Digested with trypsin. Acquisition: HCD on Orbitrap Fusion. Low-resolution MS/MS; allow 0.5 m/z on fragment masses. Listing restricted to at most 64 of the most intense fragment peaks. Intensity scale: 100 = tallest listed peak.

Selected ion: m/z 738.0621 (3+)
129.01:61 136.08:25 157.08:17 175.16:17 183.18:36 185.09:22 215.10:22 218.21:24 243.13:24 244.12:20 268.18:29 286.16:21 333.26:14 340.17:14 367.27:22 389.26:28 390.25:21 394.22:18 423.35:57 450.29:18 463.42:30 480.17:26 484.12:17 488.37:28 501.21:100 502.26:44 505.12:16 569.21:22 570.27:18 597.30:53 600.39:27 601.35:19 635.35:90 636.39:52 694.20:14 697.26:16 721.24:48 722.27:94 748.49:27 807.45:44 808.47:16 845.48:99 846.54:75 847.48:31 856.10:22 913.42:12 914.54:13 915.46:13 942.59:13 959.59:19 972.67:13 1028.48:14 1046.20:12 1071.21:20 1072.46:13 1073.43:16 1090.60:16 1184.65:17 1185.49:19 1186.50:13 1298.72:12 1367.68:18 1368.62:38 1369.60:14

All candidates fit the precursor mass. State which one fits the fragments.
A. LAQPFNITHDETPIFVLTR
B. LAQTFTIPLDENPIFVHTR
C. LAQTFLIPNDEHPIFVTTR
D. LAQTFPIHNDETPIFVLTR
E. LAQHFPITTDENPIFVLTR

Candidate E, LAQHFPITTDENPIFVLTR.

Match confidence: very high
Ions assigned: 175.16 [y1], 185.09 [b2], 389.26 [y3], 423.35 [y7²⁺], 450.29 [b4], 488.37 [y4], 597.30 [b5], 635.35 [y5], 748.49 [y6], 807.45 [b7], 845.48 [y7], 942.59 [y8-NH3], 959.59 [y8], 1367.68 [b12]